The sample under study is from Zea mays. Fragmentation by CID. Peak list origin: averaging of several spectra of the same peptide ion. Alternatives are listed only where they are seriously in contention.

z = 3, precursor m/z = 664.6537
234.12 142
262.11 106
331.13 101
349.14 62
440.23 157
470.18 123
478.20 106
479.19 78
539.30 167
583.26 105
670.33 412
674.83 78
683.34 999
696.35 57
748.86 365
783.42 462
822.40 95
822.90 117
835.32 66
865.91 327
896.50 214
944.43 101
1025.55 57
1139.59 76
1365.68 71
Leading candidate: NFSFMPENEIIMVQHR [0.99]
Modifications: none | Formula: C88H134N24O25S2 | Calculated monoisotopic mass: 1990.9393 Da | Intensity explained: 98% | Bonds covered: 11 of 15
Fragment annotation: y3+ 440.23, y4+ 539.30, y5+ 670.33, y6+ 783.42, y7+ 896.50, y8+ 1025.55, y9+ 1139.59, y11+ 1365.68, y11++ 683.34, y12++ 748.86, y13++ 822.40, y14++ 865.91, b2+ 262.11, b3+ 349.14, y11-NH3++ 674.83, b3-H2O+ 331.13, b4-H2O+ 478.20, b4-NH3+ 479.19, b7-H2O+ 835.32, a2+ 234.12, PENE internal 470.18, PENEI internal 583.26, PENEII internal 696.35, y13++ iso1 822.90